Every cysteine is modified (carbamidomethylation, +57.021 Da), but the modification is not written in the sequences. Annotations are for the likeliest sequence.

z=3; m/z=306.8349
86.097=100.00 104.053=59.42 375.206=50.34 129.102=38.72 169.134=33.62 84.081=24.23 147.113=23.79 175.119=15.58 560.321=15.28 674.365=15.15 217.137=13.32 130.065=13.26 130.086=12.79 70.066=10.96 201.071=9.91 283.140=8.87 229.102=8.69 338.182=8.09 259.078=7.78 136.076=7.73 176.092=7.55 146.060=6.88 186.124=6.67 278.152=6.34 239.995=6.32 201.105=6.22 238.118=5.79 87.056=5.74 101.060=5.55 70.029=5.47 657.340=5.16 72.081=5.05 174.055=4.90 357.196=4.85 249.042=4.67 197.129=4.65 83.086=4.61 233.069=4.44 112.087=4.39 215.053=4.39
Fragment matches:
147.113  y1+
278.152  y2+
375.206  y3+
560.321  y5+
674.365  y6+
129.102  y1-H2O+
130.086  y1-NH3+
357.196  y3-H2O+
657.340  y6-NH3+
217.137  a2+
186.124  int GK
201.105  int PM-CO
229.102  int PM
70.066  imm P
84.081  imm K-NH3
86.097  imm L/I
87.056  imm N
104.053  imm M
Proposed sequence: LMNGKPMK
Match confidence: 99%
Modifications: none
Formula: C39H71N11O10S2
Error: +0.2 ppm
Bonds covered: 5 of 7
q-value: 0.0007
From protein: Plasma membrane ATPase 1 (PMA1, P05030)
Location: 885-892
Species: Saccharomyces cerevisiae
Residues whose order the peaks leave open: L1-M2, G4-K5

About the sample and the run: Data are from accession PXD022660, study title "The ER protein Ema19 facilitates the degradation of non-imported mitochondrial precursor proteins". The study covers Chlamydomonas reinhardtii and Saccharomyces cerevisiae. The proteins were cleaved with trypsin. Tandem mass spectra were obtained on Q Exactive HF. Fragments with a clear isotope pattern were recalculated as singly charged ions.